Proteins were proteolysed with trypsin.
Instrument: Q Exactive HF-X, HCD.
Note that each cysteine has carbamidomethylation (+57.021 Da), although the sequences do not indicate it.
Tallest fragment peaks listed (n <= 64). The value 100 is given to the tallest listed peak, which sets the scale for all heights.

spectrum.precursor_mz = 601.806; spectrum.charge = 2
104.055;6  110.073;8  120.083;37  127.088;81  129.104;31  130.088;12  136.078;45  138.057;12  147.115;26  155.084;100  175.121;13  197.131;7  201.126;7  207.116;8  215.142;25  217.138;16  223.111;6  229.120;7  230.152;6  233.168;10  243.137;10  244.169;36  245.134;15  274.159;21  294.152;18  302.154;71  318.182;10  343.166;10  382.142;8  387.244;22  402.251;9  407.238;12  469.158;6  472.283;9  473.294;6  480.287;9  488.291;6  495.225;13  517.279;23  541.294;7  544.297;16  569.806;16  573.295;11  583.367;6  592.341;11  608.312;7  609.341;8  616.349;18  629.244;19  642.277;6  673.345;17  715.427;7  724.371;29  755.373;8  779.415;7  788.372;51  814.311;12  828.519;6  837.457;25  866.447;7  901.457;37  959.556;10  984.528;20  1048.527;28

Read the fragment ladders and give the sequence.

Precursor m/z 601.806 at 2+ works out to 1201.597 Da neutral mass.

y ions, from the C-terminus, starting at water plus a proton (19.018):
y1 147.115: +128.097 = K
y2 294.152: +147.037 = M(+15.99)
y3 407.238: +113.086 = L/I
y4 544.297: +137.059 = H
y5 673.345: +129.048 = E
y6 788.372: +115.027 = D
y7 901.457: +113.085 = L/I
y8 1048.527: +147.070 = F
MH+ minus the last y ion: 154.08 = a gap (could be G + P, in either order)

Stepping through the b ions from the N-terminus, beginning from a proton (1.007):
b2 155.084: +154.077 = a gap (could be G + P, in either order)
b3 302.154: +147.070 = F

The steps fix <gap 154.077>FLDEHLM(+15.99)K, where a mass stands for residues that they leave open. Read L as L or I.

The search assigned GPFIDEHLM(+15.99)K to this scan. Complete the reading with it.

154.077 = GP (calculated 154.074)
Whole peptide: calculated 1201.580 Da, measured 1201.597.

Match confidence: 0.99
Fragment matches:
104.055: imm M
110.073: imm H
120.083: imm F
127.088: a2+
129.104: y1-H2O+
130.088: y1-NH3+
147.115: y1+
155.084: b2+
201.126: int. ID-CO
217.138: int. PF-CO
229.120: int. ID
230.152: y2-CH4SO+
245.134: int. PF
274.159: a3+
294.152: y2+
302.154: b3+
382.142: int. DEH
407.238: y3+
495.225: int. IDEH
541.294: y9-CH4SO++
544.297: y4+
569.806: precursor-CH4SO++
573.295: y9++
609.341: y5-CH4SO+
673.345: y5+
724.371: y6-CH4SO+
788.372: y6+
837.457: y7-CH4SO+
901.457: y7+
984.528: y8-CH4SO+
1048.527: y8+